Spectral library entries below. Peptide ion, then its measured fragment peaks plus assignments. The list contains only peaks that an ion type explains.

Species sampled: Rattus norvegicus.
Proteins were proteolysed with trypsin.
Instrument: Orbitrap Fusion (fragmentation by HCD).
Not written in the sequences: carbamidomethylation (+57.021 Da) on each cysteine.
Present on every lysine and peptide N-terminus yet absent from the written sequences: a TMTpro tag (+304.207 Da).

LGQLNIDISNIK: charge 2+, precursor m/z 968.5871
'451.32': 100 (y1); '418.30': 71 (b1); '305.21': 59 (tag ion); '603.38': 55 (b3); '830.51': 39 (b5); '1059.62': 38 (b7+i); '765.48': 36 (y4); '1058.62': 34 (b7); '390.30': 29 (a1); '475.32': 29 (b2);
'716.46': 27 (b4); '564.40': 25 (y2); '879.57': 21 (y5+i); '575.38': 19 (a3); '878.56': 19 (y5); '678.45': 18 (y3); '943.59': 17 (b6); '993.59': 13 (y6); '1172.70': 9 (b8+i); '1171.70': 8 (b8);
'228.13': 8 (LN internal); '688.47': 7 (a4); '456.25': 6 (LNID internal); '299.17': 5 (GQL internal); '343.16': 5 (NID internal); '1220.72': 5 (y8); '1372.77': 5 (b10); '1106.67': 4 (y7); '186.09': 4 (GQ internal)
Est. probability: 99%